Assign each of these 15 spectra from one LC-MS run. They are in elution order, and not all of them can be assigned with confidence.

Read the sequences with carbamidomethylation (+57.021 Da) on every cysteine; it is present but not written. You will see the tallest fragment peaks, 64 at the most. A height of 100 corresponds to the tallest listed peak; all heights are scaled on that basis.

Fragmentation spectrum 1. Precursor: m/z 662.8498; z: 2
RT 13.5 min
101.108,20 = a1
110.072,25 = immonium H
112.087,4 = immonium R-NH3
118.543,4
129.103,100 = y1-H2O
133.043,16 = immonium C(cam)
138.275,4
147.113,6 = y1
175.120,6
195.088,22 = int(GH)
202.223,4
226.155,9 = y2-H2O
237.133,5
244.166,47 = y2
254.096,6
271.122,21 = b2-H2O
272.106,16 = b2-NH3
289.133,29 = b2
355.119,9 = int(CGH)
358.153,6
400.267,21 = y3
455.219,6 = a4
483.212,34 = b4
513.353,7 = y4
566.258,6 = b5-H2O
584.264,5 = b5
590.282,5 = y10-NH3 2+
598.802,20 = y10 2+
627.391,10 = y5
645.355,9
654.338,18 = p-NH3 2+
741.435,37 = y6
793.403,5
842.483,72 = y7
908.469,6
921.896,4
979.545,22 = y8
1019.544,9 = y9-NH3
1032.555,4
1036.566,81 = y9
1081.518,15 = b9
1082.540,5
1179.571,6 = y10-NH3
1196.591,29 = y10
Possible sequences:
1) KCGHTNNLRPK | very strong
PTMs: only the fixed ones | Monoisotopic mass: 1323.6830 Da

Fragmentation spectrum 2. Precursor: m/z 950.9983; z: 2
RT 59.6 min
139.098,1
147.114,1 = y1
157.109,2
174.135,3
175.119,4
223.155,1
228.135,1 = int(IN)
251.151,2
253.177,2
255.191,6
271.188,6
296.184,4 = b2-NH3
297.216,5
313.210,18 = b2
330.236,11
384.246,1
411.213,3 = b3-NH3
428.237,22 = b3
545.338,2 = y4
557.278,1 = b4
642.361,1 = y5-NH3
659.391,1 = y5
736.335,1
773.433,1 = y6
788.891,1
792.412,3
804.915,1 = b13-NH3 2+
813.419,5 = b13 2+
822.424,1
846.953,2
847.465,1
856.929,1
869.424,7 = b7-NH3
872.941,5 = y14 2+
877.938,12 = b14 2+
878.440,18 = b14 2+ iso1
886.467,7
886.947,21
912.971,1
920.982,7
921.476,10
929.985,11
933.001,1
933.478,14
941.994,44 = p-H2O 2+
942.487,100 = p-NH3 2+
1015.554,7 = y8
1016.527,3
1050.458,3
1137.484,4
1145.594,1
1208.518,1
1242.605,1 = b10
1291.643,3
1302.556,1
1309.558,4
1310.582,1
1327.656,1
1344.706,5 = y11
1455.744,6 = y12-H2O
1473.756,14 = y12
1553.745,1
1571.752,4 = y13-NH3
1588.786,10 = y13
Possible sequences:
1) RRDELSEEINNLREK | very strong
PTMs: none | Monoisotopic mass: 1899.9763 Da

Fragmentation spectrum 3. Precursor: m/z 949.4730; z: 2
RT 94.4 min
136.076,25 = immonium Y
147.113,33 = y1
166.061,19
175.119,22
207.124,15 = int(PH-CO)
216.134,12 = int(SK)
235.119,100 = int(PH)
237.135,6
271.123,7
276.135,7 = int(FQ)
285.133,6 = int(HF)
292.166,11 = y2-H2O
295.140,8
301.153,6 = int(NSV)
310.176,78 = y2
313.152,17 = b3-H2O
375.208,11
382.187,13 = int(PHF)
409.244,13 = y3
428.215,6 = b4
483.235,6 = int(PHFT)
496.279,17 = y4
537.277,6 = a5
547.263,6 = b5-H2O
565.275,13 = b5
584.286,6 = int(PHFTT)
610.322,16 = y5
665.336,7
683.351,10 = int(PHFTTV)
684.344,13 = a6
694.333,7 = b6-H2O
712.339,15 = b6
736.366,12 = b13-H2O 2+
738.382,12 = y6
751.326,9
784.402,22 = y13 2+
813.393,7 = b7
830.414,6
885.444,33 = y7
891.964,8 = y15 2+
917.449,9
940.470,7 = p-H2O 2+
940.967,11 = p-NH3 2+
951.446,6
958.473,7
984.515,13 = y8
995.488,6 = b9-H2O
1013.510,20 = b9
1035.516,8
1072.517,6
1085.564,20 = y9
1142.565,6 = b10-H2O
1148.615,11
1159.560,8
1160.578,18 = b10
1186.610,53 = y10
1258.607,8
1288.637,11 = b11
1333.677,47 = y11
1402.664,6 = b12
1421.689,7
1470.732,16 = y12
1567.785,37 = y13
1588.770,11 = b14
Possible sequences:
1) DSKPHFTTVFQNSVYK | very strong
PTMs: none | Monoisotopic mass: 1896.9370 Da

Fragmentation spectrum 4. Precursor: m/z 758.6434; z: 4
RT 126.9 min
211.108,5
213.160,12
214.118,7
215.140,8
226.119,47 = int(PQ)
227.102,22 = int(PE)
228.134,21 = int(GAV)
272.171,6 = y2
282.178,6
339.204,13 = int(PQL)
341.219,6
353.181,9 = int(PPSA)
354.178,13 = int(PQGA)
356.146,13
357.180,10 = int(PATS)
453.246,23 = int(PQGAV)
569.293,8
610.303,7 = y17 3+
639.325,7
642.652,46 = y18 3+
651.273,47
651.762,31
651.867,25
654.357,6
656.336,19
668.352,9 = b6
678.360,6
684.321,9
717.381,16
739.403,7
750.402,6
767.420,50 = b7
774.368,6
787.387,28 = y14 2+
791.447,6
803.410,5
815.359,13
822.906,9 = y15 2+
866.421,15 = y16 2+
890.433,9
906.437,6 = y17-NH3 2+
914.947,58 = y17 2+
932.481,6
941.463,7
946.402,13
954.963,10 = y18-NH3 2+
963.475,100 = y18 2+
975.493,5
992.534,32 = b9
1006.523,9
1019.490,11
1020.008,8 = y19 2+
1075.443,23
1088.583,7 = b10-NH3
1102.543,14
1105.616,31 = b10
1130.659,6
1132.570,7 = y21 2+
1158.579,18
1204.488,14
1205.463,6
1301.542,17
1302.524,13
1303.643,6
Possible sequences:
1) KWPQGAVPQLPPSAPATSEMTTTPERPR as its M+1 isotope | strong
PTMs: none | Monoisotopic mass: 3029.5393 Da

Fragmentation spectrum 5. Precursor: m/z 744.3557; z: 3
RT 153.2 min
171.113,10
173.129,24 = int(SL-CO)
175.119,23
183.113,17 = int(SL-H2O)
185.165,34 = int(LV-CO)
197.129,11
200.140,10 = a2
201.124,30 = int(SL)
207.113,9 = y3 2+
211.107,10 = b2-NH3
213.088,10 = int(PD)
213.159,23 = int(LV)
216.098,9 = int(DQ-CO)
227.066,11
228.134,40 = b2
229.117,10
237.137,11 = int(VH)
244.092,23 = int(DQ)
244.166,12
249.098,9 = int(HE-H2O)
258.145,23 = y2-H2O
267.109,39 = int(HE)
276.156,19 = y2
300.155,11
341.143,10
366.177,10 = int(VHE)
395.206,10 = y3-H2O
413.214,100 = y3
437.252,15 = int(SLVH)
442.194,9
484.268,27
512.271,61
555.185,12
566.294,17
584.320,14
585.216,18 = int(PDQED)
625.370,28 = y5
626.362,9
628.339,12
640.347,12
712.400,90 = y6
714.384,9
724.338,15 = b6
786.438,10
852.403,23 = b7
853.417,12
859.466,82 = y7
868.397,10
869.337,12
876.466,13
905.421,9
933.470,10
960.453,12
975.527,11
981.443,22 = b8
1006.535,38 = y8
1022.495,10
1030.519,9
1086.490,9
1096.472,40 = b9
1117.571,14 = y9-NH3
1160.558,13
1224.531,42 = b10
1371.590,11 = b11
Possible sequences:
1) LNFHPDQEDQFFSLVHEK as its M+1 isotope | strong
PTMs: none | Monoisotopic mass: 2229.0491 Da

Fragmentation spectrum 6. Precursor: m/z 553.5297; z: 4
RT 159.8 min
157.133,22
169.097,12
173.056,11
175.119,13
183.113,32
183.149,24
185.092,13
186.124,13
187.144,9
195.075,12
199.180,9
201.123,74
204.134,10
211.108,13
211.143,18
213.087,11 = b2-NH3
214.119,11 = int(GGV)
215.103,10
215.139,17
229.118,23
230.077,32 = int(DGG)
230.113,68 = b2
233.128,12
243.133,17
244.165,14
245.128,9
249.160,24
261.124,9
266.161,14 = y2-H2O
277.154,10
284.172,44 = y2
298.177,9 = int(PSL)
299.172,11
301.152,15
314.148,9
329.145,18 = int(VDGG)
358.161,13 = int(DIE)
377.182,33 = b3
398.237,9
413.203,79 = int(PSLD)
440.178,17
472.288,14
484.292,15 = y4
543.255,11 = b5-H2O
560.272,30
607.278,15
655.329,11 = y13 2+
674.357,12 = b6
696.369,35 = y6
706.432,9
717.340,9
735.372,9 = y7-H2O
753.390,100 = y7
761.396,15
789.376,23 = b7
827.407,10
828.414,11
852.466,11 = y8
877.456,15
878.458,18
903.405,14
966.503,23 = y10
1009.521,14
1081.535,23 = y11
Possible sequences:
1) TQFPSLDIEVDGGVGPDTVHK | very strong
PTMs: none | Monoisotopic mass: 2210.0855 Da

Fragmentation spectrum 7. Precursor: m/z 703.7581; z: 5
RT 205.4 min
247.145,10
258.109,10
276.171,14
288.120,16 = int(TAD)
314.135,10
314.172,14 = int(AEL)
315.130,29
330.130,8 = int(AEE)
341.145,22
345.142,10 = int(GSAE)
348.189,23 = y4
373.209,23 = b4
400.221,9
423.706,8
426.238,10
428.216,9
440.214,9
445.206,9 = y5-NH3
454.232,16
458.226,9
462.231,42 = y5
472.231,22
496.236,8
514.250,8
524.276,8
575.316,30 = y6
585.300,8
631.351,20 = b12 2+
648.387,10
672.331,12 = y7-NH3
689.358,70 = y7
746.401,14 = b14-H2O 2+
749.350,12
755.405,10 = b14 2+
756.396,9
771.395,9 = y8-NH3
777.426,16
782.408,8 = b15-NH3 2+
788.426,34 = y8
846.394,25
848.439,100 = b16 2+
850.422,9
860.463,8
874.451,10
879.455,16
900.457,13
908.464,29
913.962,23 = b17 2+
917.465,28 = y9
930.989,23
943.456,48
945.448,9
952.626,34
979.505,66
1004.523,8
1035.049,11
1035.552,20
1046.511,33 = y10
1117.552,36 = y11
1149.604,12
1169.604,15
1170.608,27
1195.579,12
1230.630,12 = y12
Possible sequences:
1) TIGTKPVAHIDQFTADMLGSAELAEEVNLNGSGK as its M+1 isotope | strong
PTMs: none | Monoisotopic mass: 3512.7457 Da

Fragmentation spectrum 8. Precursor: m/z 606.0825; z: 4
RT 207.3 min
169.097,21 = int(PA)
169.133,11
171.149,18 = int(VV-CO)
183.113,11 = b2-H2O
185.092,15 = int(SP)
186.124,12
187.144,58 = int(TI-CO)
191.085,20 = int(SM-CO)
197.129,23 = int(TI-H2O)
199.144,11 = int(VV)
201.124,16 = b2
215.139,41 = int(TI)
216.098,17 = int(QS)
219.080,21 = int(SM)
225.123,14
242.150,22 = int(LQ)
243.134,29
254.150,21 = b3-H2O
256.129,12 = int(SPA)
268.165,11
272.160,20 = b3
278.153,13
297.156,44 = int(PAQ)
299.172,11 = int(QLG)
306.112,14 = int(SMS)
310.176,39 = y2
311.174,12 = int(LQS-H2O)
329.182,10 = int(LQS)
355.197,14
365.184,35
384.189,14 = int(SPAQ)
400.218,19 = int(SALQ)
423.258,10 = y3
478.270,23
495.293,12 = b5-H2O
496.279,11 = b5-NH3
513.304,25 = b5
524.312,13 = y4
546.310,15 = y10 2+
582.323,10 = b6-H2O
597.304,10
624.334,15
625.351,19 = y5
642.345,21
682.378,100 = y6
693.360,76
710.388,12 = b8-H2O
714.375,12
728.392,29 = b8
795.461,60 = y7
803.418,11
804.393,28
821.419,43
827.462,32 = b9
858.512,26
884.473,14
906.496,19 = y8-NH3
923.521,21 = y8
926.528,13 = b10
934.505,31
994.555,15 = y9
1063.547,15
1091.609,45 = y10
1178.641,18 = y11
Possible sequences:
1) ISALQSAGVVVSMSPAQLGTTIYK | very strong
PTMs: none | Monoisotopic mass: 2420.2985 Da

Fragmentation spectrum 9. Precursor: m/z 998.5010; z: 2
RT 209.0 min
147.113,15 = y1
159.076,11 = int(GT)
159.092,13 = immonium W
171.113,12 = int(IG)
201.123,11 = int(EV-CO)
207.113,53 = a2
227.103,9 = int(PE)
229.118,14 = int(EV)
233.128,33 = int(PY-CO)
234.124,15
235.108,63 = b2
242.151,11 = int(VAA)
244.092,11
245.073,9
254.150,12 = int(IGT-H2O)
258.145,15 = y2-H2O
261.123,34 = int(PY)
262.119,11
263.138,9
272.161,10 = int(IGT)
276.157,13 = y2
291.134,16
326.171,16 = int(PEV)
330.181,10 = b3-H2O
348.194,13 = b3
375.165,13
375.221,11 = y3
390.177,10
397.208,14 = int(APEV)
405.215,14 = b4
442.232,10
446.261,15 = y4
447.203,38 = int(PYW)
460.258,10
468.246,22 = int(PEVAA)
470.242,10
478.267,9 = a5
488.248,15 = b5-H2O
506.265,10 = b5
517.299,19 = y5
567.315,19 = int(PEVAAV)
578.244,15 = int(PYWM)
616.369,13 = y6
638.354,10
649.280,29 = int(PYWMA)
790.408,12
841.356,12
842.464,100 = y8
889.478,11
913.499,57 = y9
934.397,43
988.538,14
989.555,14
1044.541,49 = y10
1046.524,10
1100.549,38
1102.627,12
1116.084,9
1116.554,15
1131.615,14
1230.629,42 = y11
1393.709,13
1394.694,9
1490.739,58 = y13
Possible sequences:
1) SFIGTPYWMAPEVAAVEK | very strong
PTMs: none | Monoisotopic mass: 1994.9812 Da

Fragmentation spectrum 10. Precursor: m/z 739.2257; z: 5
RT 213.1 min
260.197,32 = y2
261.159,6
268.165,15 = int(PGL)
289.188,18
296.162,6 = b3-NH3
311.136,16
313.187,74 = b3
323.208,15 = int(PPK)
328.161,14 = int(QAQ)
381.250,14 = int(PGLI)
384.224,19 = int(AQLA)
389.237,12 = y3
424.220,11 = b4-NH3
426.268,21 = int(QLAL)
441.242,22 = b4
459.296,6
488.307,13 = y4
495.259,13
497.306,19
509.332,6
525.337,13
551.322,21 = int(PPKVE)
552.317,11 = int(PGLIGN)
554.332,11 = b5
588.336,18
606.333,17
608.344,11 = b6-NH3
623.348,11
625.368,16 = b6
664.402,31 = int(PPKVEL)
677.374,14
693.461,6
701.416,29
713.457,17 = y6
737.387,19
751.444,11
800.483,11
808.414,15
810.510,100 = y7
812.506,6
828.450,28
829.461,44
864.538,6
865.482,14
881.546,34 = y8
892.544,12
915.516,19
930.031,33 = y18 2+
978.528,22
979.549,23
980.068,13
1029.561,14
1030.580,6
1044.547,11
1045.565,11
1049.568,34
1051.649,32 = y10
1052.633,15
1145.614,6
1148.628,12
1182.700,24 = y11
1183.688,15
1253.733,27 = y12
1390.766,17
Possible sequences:
1) IQAQLALKPGLIGNANMVGLANLHAMGIAPPKVELK as its M+1 isotope | strong
PTMs: none | Monoisotopic mass: 3690.0841 Da

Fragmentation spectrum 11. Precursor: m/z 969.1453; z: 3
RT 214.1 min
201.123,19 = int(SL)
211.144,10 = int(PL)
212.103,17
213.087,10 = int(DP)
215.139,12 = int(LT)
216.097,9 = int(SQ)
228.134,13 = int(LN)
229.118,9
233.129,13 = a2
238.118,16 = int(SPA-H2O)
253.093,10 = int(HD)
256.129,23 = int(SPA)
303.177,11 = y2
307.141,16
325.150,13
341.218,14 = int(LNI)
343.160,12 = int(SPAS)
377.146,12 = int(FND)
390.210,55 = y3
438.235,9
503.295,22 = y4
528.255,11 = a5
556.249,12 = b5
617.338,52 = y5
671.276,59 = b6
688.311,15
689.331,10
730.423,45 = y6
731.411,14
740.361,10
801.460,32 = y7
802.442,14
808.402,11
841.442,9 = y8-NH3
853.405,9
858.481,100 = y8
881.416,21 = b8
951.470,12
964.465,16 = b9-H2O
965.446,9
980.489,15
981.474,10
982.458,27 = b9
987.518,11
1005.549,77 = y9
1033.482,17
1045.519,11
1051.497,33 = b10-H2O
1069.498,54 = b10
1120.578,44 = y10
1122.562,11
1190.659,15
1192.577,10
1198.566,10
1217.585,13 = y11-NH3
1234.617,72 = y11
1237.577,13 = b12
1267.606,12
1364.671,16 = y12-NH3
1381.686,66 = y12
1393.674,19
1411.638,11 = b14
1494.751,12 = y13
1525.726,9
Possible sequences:
1) PYSAHDPLTSPASSLFNDFGALNISQR | very strong
PTMs: none | Monoisotopic mass: 2904.4042 Da

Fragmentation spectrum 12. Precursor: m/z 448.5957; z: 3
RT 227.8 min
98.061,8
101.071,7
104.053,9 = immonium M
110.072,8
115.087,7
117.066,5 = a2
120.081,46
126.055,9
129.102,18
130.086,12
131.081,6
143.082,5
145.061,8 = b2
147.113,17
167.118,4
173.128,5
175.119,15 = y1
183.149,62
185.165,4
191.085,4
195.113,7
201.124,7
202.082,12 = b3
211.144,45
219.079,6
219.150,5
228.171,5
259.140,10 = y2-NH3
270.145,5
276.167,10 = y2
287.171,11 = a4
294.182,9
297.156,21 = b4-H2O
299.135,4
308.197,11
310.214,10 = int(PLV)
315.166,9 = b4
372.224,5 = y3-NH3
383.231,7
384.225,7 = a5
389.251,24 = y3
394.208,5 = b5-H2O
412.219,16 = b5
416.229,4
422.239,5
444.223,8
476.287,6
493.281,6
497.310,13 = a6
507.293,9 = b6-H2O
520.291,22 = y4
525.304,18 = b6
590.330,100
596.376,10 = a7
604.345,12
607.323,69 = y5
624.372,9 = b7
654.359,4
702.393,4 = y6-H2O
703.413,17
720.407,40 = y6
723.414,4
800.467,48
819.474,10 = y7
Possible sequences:
1) SGGLPLVLSMLTR | very strong
PTMs: none | Monoisotopic mass: 1342.7643 Da

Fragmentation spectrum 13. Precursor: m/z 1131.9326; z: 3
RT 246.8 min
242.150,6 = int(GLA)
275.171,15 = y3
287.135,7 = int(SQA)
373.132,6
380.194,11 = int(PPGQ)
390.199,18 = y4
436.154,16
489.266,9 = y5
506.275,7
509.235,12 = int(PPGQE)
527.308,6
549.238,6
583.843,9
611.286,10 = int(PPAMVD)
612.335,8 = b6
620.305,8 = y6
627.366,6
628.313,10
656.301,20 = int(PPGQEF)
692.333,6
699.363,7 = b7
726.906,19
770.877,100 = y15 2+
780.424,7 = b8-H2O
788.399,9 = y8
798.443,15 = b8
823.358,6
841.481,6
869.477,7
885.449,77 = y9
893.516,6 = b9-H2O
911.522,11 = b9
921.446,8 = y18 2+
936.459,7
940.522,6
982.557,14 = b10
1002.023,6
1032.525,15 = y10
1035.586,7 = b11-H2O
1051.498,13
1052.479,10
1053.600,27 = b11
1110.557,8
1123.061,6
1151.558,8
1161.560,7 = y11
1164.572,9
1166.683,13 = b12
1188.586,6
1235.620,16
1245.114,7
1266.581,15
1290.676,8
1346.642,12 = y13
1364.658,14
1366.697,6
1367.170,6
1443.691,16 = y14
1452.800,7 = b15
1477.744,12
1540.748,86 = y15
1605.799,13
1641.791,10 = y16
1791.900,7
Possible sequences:
1) LGLAEQSVLAALSQAVSLTPPGQEFPPAMVDAGK as its M+1 isotope | strong
PTMs: none | Monoisotopic mass: 3391.7697 Da

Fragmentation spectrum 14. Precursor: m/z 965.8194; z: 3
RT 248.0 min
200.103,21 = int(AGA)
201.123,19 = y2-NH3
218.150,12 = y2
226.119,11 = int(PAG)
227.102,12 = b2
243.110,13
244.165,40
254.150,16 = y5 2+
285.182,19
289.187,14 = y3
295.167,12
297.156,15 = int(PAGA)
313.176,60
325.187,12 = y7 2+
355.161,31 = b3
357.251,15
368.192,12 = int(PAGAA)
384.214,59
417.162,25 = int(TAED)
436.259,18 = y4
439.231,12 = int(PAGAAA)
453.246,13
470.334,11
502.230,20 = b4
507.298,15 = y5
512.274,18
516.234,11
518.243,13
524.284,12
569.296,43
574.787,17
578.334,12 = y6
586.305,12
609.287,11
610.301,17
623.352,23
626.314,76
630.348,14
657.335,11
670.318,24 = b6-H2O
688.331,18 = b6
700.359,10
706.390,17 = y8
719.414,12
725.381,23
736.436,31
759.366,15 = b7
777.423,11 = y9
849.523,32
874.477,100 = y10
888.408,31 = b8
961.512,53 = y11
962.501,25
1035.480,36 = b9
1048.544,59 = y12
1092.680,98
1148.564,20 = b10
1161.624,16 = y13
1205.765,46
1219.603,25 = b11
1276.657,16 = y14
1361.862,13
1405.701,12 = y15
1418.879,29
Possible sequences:
1) PEQFSVAEFLAVTAEDLSSPAGAAAFAAK | very strong
PTMs: none | Monoisotopic mass: 2894.4338 Da

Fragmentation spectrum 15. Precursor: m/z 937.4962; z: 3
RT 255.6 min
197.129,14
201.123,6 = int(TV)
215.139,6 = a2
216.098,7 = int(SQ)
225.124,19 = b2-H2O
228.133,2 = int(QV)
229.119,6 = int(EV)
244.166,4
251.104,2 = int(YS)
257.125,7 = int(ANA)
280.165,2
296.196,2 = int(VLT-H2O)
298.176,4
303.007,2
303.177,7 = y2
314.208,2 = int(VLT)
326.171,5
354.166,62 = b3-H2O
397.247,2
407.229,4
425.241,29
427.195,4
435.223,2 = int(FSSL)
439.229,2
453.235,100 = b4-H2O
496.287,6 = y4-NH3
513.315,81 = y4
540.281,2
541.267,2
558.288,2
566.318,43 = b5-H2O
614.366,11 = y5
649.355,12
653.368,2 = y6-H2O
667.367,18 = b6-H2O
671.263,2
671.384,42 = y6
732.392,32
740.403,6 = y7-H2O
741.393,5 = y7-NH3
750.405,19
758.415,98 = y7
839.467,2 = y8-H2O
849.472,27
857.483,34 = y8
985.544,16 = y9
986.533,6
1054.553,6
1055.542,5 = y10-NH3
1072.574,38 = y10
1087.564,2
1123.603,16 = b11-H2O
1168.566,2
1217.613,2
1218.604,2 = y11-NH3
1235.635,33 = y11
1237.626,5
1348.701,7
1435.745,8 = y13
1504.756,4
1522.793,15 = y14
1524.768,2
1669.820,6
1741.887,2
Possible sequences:
1) Q(deam)IEVLTTVANAFSSLYSQVSGTPLQR | moderate
2) QIEVLTTVANAFSSLYSQVSGTPLQR as its M+1 isotope | very weak

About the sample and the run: The sample comes from Homo sapiens. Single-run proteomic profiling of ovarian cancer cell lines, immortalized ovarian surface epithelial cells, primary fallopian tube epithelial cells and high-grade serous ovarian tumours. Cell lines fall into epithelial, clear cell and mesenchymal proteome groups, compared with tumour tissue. Sample conditions: material: cell line; strain: OVCAR5. Protease for the digest: trypsin. Fragment ions were generated by HCD.